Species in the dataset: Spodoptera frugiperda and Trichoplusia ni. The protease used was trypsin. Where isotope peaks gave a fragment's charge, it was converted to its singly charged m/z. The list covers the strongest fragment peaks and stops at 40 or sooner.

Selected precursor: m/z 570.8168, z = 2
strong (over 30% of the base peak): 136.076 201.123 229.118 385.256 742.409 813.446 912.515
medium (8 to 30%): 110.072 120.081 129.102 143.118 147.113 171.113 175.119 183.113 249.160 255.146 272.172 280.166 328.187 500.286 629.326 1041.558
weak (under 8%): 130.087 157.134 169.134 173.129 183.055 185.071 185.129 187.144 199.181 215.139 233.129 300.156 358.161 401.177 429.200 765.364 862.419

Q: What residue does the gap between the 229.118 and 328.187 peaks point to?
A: They sit 99.069 apart, and that matches valine (V) (residue mass 99.068).

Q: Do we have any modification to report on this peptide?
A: No, nothing to report.

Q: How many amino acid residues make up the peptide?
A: 10 amino acid residues.

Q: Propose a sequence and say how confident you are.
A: VEVALEDLPR
Match confidence: 99%
Could also be: nothing close

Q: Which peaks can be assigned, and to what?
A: {"y1 +R": 175.119, "y2 +P": 272.172, "y3 +L": 385.256, "y4 +D": 500.286, "y5 +E": 629.326, "y6 +L": 742.409, "y7 +A": 813.446, "y8 +V": 912.515, "y9 +E": 1041.558, "b2 +VE": 229.118, "b3 +V": 328.187, "y2-NH3": 255.146, "a2": 201.123, "internal-VA-CO": 143.118, "internal-AL-CO": 157.134, "internal-VA": 171.113, "internal-AL": 185.129, "internal-EVA": 300.156, "internal-LED": 358.161, "internal-ALED": 429.200}

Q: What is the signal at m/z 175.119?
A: m/z 175.119, ion y1, the last residue (R), charge 1+.

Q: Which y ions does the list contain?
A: y1, y2, y3, y4, y5, y6, y7, y8 and y9.

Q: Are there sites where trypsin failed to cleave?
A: Count: 0.